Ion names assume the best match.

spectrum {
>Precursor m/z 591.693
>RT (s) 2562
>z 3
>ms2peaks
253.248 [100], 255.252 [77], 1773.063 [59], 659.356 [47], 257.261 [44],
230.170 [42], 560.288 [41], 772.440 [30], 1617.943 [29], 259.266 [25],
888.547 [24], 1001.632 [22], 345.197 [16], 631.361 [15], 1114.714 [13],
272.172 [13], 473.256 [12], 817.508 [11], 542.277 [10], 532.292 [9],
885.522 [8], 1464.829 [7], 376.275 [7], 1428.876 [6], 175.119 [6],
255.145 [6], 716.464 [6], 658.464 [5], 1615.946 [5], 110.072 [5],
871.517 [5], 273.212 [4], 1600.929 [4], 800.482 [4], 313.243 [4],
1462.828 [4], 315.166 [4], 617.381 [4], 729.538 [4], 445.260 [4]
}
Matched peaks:
175.12: y1 +R
272.17: y2 +P
716.46: y4 +SK[TMT6plex]
817.51: y5 +T
888.55: y6 +A
1001.63: y7 +L
1114.71: y8 +L
1428.88: y11 +QSV
345.20: b1 +[TMT6plex]-D
473.26: b2 +Q
560.29: b3 +S
659.36: b4 +V
772.44: b5 +L
885.52: b6 +L
255.15: y2-NH3
800.48: y5-NH3
871.52: y6-NH3
542.28: b3-H2O
445.26: a2
532.29: a3
631.36: a4
1773.06: p
315.17: int(QSV)
617.38: int(ATSK[TMT6plex])
230.17: intact tag
Match: [TMT6plex]-DQSVLLATSK[TMT6plex]PR (99%)
Mods: a TMT 6/10/11-plex tag on the N-terminus and a TMT 6/10/11-plex tag on K10 | Molecular formula: C72[13C]8H139N19[15N]2O23 | Theoretical neutral mass: 1772.0562 Da | Bonds covered: 10 of 11 | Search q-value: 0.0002 | Source protein: 60S ribosomal protein L28-2 (KIW84_058102, A0A9D5ANL3) | Protein positions: 97-108 | Taxon: Pisum sativum | Residues whose order the peaks leave open: S9-K10

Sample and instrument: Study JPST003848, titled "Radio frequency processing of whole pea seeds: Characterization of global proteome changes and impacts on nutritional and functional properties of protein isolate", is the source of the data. The sample was obtained from Lathyrus oleraceus subsp. oleraceus. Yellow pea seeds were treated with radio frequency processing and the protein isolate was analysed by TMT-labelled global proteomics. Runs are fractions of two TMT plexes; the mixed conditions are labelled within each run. Sample conditions: material: seed protein isolate. Digestion: trypsin. Spectra from Q Exactive.